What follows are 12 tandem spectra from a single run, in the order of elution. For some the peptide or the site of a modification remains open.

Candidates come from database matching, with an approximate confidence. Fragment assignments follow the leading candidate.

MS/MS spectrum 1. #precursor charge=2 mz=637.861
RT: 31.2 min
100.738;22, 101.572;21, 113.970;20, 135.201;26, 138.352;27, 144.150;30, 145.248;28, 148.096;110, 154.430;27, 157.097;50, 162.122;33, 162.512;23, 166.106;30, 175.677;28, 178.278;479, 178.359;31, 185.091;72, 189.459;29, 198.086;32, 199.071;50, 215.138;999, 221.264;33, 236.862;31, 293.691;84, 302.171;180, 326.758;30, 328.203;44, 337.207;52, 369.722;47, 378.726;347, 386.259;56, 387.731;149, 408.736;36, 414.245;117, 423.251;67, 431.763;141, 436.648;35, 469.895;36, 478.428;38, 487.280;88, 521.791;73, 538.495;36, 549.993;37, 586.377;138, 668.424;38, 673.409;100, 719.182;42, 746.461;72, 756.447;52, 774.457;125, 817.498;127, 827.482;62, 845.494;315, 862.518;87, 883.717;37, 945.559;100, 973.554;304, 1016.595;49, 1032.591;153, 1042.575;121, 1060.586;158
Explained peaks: 215.138: y2, 845.494: b6, 973.554: b7, 302.171: y3, 1060.586: b8, 1032.591: a8, 817.498: a6, 1042.575: b8-H2O, 414.245: b6-H2O++, 945.559: a7, 487.280: b7++, 521.791: b8-H2O++, 185.091: int. SP, 423.251: b6++, 827.482: b6-H2O, 157.097: int. SP-CO
Peptide call: AK[+229.1629]ESTVQSPV [long shot]

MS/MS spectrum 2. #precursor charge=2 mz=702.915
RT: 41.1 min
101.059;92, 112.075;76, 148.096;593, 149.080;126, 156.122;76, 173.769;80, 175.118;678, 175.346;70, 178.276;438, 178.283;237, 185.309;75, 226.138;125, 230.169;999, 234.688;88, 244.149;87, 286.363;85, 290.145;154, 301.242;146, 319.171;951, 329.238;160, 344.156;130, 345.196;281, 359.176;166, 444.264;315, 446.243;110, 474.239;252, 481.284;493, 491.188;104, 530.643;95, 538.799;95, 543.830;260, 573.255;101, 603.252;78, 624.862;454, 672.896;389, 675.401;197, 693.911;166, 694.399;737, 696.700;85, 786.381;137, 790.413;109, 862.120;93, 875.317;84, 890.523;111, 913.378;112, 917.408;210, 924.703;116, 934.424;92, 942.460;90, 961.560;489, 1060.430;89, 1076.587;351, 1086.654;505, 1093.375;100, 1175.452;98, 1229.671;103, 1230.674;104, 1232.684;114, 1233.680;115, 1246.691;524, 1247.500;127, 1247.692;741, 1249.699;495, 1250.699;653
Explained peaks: 230.169: intact tag, 319.171: y3, 694.399: parent-NH3++, 175.118: y1, 1086.654: b6, 481.284: y7++, 961.560: y7, 1076.587: y8, 444.264: b2, 543.830: b6++, 693.911: parent-H2O++, 329.238: b1, 301.242: a1, 890.523: y6, 538.799: y8++
Peptide call: [+229.1629]-VDAVK[+229.1629]DSGR [very likely]
Bonds covered: 5 of 8
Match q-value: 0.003
From protein: Apolipoprotein A-I (APOA1, P02648)

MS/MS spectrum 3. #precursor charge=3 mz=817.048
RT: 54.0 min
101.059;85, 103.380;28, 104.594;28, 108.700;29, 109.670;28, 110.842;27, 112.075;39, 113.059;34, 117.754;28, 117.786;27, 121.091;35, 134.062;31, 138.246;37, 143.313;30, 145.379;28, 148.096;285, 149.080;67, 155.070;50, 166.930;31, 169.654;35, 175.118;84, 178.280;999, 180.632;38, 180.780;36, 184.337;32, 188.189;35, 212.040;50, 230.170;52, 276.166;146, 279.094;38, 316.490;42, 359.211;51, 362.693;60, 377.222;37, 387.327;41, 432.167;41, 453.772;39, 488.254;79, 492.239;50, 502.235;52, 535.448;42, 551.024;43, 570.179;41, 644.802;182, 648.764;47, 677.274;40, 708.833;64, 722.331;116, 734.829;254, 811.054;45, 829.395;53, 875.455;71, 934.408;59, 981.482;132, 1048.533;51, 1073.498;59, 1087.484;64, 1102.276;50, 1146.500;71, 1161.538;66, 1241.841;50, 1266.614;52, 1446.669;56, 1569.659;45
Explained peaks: 734.829: y13++, 644.802: b10++, 276.166: y2, 981.482: b7, 722.331: y6, 175.118: y1, 488.254: b2, 1161.538: y10, 1087.484: b18++, 708.833: b11++, 362.693: b4++, 934.408: y8, 230.170: intact tag, 359.211: b1, 492.239: y4
Peptide call: [+229.1629]-EEVHAADLGDQVPDTESETR + a sodium ion in place of a proton (+21.982 Da) (site open) [very likely]
From protein: Complement C3 (C3, A0A8C0NYP3)

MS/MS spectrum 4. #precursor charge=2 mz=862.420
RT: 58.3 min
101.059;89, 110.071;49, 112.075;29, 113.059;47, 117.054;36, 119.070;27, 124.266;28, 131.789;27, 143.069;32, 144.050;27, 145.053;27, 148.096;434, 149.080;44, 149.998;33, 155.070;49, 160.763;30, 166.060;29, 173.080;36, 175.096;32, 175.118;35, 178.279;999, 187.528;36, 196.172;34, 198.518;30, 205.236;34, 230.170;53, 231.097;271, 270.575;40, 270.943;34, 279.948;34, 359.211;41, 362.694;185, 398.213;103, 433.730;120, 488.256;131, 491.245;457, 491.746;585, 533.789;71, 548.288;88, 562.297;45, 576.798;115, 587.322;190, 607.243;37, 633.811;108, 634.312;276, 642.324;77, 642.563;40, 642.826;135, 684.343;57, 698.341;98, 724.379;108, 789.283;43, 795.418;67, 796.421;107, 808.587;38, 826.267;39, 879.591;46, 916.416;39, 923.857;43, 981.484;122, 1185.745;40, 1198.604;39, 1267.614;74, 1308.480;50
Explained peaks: 491.245: b7++, 231.097: y2, 587.322: b3, 488.256: b2, 981.484: b7, 724.379: b4, 633.811: b10++, 795.418: b5, 230.170: intact tag, 110.071: immonium H, 359.211: b1
Peptide call: [+229.1629]-EEVHAADLGDQVPD [near certain]
Bonds covered: 8 of 13
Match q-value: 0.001
From protein: Complement C3 (C3, A0A8C0NYP3)

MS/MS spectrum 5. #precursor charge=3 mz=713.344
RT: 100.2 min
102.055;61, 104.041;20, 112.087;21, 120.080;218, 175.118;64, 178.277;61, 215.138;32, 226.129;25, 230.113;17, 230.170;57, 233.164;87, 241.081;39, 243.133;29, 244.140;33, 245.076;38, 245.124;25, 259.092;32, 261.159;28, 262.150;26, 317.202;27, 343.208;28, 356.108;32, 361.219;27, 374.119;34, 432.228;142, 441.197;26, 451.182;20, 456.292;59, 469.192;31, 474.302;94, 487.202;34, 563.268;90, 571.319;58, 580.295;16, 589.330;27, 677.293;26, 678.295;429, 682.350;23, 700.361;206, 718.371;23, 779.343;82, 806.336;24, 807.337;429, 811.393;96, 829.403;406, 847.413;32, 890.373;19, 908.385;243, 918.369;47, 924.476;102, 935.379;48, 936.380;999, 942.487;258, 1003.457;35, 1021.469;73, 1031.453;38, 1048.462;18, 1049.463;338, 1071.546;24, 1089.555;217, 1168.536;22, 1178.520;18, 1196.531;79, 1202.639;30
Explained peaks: none
Peptide call: not identified

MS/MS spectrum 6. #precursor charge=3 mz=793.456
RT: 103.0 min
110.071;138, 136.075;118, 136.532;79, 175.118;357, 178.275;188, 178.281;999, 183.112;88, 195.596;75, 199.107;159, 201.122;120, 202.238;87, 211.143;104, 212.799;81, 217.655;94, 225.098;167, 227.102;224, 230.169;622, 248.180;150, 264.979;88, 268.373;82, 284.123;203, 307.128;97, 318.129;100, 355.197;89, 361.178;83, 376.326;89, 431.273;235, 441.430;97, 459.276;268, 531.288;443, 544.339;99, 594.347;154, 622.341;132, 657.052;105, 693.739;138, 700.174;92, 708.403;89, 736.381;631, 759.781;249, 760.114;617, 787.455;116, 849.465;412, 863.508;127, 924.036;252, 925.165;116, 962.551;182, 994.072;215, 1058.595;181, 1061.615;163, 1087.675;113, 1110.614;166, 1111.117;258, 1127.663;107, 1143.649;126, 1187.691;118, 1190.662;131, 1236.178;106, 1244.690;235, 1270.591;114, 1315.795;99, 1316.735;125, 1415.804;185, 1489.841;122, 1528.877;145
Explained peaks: 736.381: b5, 230.169: intact tag, 531.288: y3, 849.465: b6, 175.118: y1, 459.276: b3, 924.036: b13++, 1415.804: y9, 962.551: b7, 1061.615: b8, 594.347: y7++, 1528.877: y10, 622.341: b4, 1190.662: b9, 1316.735: y8, 1187.691: y7, 136.075: immonium Y, 708.403: y9++
Peptide call: [+229.1629]-GATYNIIVEALK[+229.1629]DQK[+100.0160]R selected as M+1 [very likely]
Bonds covered: 9 of 15

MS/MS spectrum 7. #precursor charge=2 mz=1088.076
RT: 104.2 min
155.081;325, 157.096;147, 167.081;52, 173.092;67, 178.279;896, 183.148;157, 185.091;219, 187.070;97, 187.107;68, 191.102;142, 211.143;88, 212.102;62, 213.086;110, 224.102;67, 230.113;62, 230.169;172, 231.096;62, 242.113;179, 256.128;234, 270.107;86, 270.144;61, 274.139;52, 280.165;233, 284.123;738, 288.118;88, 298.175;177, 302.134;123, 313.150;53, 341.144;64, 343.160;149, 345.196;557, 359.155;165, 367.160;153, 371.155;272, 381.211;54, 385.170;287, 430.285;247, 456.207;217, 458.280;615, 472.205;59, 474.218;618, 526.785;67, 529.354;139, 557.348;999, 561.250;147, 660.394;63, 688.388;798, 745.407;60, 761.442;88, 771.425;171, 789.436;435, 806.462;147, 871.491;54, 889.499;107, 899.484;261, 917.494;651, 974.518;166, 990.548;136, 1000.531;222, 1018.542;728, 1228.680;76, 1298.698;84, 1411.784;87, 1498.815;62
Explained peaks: 557.348: b3, 688.388: b4, 284.123: int. PGE, 1018.542: b7, 917.494: b6, 474.218: y5, 458.280: b2, 345.196: b1, 789.436: b5, 155.081: int. PG, 385.170: int. PGET, 371.155: int. SPGE, 899.484: b6-H2O, 430.285: a2, 256.128: int. SVS-H2O, 280.165: int. PLS-H2O, 1000.531: b7-H2O, 185.091: int. SP, 456.207: y5-H2O, 242.113: int. SPG, 298.175: int. PLS, 230.169: intact tag, 771.425: b5-H2O, 359.155: y4-H2O, 183.148: int. PL-CO, 561.250: y6, 157.096: int. SP-CO, 191.102: y2, 529.354: a3, 990.548: a7, 302.134: y3-H2O, 213.086: int. ET-H2O, 889.499: a6, 187.070: int. GE, 211.143: int. PL, 288.118: int. GET, 761.442: a5, 270.107: int. GET-H2O, 1228.680: b9, 187.107: int. SV, 173.092: y2-H2O, 224.102: int. SPG-H2O, 660.394: a4, 212.102: int. TQ-H2O, 231.096: int. ET, 230.113: int. TQ, 167.081: int. SP-H2O, 274.139: int. SVS
Peptide call: [+229.1629]-DIVMTQTPLSLSVSPGETA [near certain]
Bonds covered: 11 of 18
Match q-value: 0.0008

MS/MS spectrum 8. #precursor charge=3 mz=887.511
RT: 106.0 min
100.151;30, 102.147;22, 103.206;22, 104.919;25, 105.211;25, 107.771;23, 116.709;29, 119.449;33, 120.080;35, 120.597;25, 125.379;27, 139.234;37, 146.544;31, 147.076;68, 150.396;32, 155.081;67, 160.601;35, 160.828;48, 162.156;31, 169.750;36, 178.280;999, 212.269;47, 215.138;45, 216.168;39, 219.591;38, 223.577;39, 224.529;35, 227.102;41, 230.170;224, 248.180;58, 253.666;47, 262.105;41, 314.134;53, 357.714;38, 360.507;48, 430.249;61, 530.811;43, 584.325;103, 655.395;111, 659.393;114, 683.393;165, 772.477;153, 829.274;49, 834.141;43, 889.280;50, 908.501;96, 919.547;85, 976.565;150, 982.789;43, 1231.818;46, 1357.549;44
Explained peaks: 230.170: intact tag, 772.477: b6, 976.565: b8, 659.393: b5, 919.547: b7, 147.076: y1, 120.080: immonium F
Peptide call: [+229.1629]-ALSGTLFGPPTQQQQK[+229.1629]IFIQ [very likely]
Bonds covered: 5 of 19
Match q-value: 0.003
From protein: Apoptosis inhibitor of macrophage (CD5L, W8VYQ1)

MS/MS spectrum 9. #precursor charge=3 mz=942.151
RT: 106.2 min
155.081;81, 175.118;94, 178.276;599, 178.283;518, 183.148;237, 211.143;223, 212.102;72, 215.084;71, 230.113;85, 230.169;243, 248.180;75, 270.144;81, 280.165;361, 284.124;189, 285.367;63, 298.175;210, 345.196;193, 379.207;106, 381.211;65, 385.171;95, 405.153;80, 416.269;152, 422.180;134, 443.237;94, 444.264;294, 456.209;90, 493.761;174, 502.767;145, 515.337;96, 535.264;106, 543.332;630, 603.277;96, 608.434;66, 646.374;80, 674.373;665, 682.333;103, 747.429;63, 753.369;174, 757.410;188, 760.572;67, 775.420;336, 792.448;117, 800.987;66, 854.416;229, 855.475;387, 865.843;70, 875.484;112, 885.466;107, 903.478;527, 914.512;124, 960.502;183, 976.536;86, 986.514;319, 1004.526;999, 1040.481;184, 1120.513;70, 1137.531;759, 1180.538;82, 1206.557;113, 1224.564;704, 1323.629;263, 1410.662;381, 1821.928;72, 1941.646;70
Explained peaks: 1137.531: y10, 1224.564: y11, 1410.662: y13, 280.165: int. PLS-H2O, 1323.629: y12, 230.169: intact tag, 854.416: y7, 298.175: int. PLS, 345.196: b1, 284.124: int. PGE, 1040.481: y9, 753.369: y6, 422.180: y3, 1206.557: y11-H2O, 535.264: y4, 682.333: y5, 603.277: int. PGETAF, 385.171: int. PGET, 175.118: y1, 456.209: int. PGETA, 405.153: y3-NH3, 1120.513: y10-NH3
Peptide call: [+229.1629]-DIVMTQTPLSVSVSPGETAFISC[+57.0215]R [likely]

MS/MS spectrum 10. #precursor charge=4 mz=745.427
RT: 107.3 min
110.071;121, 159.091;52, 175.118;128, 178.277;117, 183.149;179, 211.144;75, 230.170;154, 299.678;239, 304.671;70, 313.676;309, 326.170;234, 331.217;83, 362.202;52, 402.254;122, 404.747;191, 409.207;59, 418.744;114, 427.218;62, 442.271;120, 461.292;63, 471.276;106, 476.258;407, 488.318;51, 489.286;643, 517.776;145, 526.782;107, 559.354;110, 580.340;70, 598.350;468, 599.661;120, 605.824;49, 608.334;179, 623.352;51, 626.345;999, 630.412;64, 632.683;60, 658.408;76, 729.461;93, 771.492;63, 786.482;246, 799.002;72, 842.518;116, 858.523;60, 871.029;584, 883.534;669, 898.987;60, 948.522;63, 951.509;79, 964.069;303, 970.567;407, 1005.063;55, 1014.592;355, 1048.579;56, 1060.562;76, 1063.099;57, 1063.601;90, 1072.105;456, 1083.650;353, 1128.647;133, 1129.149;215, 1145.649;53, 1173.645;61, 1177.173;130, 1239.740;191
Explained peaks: 626.345: b4, 883.534: y9, 489.286: b3, 871.029: y16++, 598.350: a4, 1072.105: y19++, 476.258: b7++, 970.567: y10, 1014.592: y18++, 1083.650: y11, 313.676: b4++, 964.069: y17++, 786.482: y8, 326.170: int. PLD, 1129.149: y20++ isotope, 1239.740: y13, 183.149: int. PL-CO, 608.334: b4-H2O, 230.170: intact tag, 517.776: b8-H2O++, 1128.647: y20++, 1177.173: y21++, 175.118: y1, 402.254: b2, 110.071: immonium H, 599.661: b13+++, 442.271: y9++, 842.518: y15++, 418.744: b6++, 559.354: y5, 526.782: b8++, 471.276: b3-H2O, 729.461: y7, 1063.601: y19-NH3++, 331.217: b1, 951.509: b7, 211.144: int. PL, 799.002: y14++, 304.671: b4-H2O++, 948.522: b14++, 461.292: a3, 427.218: int. PLDT, 632.683: b14+++, 898.987: b13++, 1063.099: y19-H2O++, 1048.579: b16++, 1005.063: b15++, 159.091: immonium W, 362.202: b5++, 488.318: y4, 623.352: y22++++
Peptide call: [+229.1629]-TASHPLDTWGSK[+229.1629]GVLSPGGLASLLR [near certain]
Bonds covered: 21 of 24
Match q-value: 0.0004

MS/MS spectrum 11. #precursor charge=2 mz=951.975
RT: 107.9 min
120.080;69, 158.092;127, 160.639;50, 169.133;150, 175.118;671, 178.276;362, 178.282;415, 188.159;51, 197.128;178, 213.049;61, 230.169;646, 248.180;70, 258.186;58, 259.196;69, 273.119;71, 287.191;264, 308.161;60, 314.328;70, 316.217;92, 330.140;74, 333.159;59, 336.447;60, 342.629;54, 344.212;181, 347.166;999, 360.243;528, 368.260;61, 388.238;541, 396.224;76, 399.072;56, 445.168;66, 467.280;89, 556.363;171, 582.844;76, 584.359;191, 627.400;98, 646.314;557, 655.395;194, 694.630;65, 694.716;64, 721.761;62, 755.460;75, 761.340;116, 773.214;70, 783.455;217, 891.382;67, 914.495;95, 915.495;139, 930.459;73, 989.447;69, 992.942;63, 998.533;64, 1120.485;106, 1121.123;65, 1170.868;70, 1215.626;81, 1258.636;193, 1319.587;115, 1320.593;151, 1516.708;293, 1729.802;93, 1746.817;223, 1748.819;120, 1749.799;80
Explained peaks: 347.166: y3, 175.118: y1, 230.169: intact tag, 646.314: y6, 388.238: b2, 360.243: a2, 287.191: b1, 783.455: b6, 655.395: b5, 584.359: b4, 197.128: int. PV, 556.363: a4, 1320.593: y12 isotope, 169.133: int. PV-CO, 158.092: y1-NH3, 761.340: y7, 1319.587: y12, 1120.485: y10, 627.400: a5, 914.495: b7, 467.280: b3-H2O, 396.224: int. PVAQ, 755.460: a6, 330.140: y3-NH3, 273.119: y2-NH3, 989.447: y9, 259.196: a1, 445.168: y4-NH3
Peptide call: [+229.1629]-GTPVAQMVEDAIDGDR [near certain]
Bonds covered: 10 of 15
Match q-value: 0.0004
From protein: Complement C3 (C3, A0A8C0NYP3)

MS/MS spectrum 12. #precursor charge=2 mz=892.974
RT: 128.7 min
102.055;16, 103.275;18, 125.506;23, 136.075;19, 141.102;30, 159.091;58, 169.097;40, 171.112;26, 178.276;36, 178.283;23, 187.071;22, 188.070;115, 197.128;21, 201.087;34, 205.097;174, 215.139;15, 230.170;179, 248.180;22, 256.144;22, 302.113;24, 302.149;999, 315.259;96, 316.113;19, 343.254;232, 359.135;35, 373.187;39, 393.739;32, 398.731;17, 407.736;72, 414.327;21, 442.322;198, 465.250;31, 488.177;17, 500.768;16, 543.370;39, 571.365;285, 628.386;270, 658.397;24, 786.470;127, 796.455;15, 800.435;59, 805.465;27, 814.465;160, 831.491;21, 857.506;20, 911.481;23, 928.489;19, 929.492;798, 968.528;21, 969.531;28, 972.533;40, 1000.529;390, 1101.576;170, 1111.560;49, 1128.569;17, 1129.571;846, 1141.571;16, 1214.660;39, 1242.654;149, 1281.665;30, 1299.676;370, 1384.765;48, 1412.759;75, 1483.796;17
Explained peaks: 302.149: y2, 1129.571: b8, 929.492: b6, 1000.529: b7, 1299.676: b10, 571.365: b3, 628.386: b4, 343.254: b1, 442.322: b2, 230.170: intact tag, 205.097: y1, 1101.576: a8, 814.465: b5, 1242.654: b9, 786.470: a5, 315.259: a1, 1412.759: b11, 159.091: immonium W, 1111.560: b8-H2O, 1384.765: a11, 169.097: int. AP, 972.533: a7, 1214.660: a9, 373.187: y3, 543.370: a3, 359.135: int. GWD, 201.087: int. AE, 1281.665: b10-H2O, 141.102: int. AP-CO, 171.112: int. IG, 302.113: int. WD, 911.481: b6-H2O, 187.071: int. EG, 414.327: a2, 316.113: int. DAE, 1483.796: b12, 488.177: int. EGWD, 102.055: immonium E, 796.455: b5-H2O
Peptide call: [+229.1629]-IVEGWDAEIGLAPW [near certain]
Bonds covered: 13 of 13
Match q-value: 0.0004
From protein: Prothrombin (F2, A0A8C0SEK6)

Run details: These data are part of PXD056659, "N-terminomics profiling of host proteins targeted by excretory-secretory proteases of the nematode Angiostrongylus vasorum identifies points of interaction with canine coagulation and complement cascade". Species listed for the study: Canis lupus familiaris and Angiostrongylus vasorum. Recorded for this sample: material: serum; health: healthy; tmt channels: Angiostrongylus vasorum ESP-treated and PBS control, 5 dogs each; extract: post-polymer N-terminal peptides (TAILS). The enzyme used for digestion was trypsin. Instrument: Orbitrap Fusion Lumos; fragmentation: HCD.